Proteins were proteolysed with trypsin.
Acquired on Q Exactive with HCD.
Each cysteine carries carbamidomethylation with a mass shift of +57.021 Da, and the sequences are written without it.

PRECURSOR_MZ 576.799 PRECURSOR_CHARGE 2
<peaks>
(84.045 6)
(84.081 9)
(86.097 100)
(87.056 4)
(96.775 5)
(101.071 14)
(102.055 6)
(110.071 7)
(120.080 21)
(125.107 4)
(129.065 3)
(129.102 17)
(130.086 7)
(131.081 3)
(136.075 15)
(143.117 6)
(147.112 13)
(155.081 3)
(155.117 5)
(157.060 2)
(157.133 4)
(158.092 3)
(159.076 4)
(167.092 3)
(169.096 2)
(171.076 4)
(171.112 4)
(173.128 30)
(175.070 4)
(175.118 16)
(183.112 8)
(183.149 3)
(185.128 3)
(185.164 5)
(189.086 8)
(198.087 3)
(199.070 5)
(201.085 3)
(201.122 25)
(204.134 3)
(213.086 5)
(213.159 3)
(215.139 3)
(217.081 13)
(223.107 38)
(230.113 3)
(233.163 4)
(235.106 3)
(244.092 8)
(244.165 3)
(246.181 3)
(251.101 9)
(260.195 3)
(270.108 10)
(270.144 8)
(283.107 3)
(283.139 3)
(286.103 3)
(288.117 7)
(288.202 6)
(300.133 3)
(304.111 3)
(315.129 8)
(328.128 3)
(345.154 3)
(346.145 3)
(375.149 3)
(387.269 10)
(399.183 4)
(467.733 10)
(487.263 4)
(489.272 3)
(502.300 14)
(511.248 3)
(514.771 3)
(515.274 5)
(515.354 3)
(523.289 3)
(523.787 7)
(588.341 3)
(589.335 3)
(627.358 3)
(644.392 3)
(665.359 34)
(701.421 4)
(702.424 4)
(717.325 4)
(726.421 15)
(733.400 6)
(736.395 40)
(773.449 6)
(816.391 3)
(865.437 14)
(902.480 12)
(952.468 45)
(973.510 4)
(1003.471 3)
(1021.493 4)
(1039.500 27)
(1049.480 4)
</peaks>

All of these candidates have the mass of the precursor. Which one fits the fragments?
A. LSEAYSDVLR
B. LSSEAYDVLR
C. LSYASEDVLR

LSSEAYDVLR, option B.

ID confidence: very strong, 99%
Fragment matches: [(84.045, "immonium E-H2O"), (86.097, "immonium L/I"), (102.055, "immonium E"), (136.075, "immonium Y"), (157.060, "int. SS-H2O"), (158.092, "y1-NH3"), (173.128, "a2"), (175.070, "int. SS"), (175.118, "y1"), (183.112, "b2-H2O"), (185.164, "int. VL-CO"), (189.086, "int. SE-CO"), (199.070, "int. SE-H2O"), (201.085, "int. EA"), (201.122, "b2"), (213.159, "int. VL"), (217.081, "int. SE"), (235.106, "int. AY"), (270.108, "int. SEA-H2O"), (270.144, "b3-H2O"), (286.103, "int. SSE-H2O"), (288.117, "int. SEA"), (288.202, "y2"), (304.111, "int. SSE"), (375.149, "int. SSEA"), (387.269, "y3"), (399.183, "b4-H2O"), (467.733, "y8-H2O(2+)"), (502.300, "y4"), (511.248, "y9-H2O(2+)"), (665.359, "y5"), (736.395, "y6"), (865.437, "y7"), (952.468, "y8"), (1021.493, "y9-H2O"), (1039.500, "y9")]